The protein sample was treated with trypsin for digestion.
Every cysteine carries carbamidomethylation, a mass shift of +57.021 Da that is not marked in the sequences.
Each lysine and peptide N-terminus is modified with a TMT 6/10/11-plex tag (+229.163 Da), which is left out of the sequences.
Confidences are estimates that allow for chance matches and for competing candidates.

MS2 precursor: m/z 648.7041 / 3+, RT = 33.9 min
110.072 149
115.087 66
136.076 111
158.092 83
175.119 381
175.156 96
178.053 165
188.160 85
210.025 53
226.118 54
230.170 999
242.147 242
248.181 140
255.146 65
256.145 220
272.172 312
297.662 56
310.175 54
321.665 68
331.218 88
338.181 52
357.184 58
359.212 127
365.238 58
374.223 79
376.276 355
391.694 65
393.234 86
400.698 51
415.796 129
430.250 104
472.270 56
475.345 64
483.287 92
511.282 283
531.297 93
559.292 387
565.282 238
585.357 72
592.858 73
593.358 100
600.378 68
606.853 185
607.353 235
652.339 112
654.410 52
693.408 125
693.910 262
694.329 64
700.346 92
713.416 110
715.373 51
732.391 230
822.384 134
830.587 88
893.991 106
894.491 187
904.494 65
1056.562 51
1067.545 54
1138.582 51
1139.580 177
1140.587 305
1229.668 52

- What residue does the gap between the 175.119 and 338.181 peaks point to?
  Difference 163.062, in line with tyrosine (Y) (residue mass 163.063).

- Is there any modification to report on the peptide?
  No modifications to list.

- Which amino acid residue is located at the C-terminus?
  Arginine (R)

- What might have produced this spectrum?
  EAEPQAKPPTVYR (99%)

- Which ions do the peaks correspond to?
  230.170 → whole tag
559.292 → b3
175.119 → y1
607.353 → b7++ 13C
606.853 → b7++
359.212 → b1
693.408 → y10++
136.076 → imm Y
430.250 → b2
531.297 → a3
331.218 → a1
158.092 → y1-NH3
654.410 → internal-PQAK
338.181 → y2
715.373 → y6-NH3